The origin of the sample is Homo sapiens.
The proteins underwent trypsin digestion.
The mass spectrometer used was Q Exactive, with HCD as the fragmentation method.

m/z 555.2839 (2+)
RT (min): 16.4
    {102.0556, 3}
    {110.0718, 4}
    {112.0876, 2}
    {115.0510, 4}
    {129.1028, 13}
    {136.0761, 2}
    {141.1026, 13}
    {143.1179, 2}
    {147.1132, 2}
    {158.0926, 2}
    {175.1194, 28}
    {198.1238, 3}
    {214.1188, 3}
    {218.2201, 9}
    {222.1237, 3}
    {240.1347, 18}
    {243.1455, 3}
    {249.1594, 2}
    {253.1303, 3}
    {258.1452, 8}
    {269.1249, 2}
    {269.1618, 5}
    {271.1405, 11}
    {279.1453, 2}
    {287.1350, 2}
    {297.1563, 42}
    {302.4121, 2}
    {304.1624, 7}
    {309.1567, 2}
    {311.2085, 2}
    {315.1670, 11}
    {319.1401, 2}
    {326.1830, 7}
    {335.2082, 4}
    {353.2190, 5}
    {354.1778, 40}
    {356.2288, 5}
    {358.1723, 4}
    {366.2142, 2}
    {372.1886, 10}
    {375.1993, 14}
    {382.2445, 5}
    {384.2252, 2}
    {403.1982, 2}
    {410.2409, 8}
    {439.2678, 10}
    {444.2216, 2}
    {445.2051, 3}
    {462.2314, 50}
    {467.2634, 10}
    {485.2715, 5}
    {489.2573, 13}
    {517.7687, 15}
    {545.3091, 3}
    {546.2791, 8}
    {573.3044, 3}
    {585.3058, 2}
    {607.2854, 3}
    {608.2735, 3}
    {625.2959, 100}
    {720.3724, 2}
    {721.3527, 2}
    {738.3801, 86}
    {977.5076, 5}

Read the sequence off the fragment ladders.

A neutral mass of 1108.553 Da follows from the precursor at m/z 555.2839 with charge 2+.

y series read C-terminus first; origin at water plus a proton (19.018):
y1 175.1194: +156.1016 = R
y2 304.1624: +129.0430 = E
y3 375.1993: +71.0369 = A
y4 462.2314: +87.0321 = S
y5 625.2959: +163.0645 = Y
y6 738.3801: +113.0842 = L/I
From the last y ion to the intact peptide (MH+): 371.18 = a gap, left open

b-ion series, N-terminus onward, starting at 1.007 (a proton):
b(n) 372.1886: +371.1813 = a gap, left open
b(n) 485.2715: +113.0829 = L/I

Combined: (371.1813 Da)LYSAER. These steps give only the mass of each gap. Read L as L or I.

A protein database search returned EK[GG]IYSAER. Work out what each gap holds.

The gap of 371.1813 is EK[GG], calculated 371.180.
Total: 1108.551 Da calculated, 1108.553 Da from the precursor.

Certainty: 0.99
Explained peaks: 175.1194 [y1], 304.1624 [y2], 375.1993 [y3], 462.2314 [y4], 625.2959 [y5], 738.3801 [y6], 372.1886 [b2], 485.2715 [b3], 158.0926 [y1-NH3], 287.1350 [y2-NH3], 358.1723 [y3-NH3], 444.2216 [y4-H2O], 445.2051 [y4-NH3], 607.2854 [y5-H2O], 608.2735 [y5-NH3], 720.3724 [y6-H2O], 721.3527 [y6-NH3], 354.1778 [b2-H2O], 467.2634 [b3-H2O], 102.0556 [a1], 546.2791 [p-H2O²⁺], 356.2288 [K[GG]I internal], 112.0876 [imm(R-NH3)], 136.0761 [imm(Y)]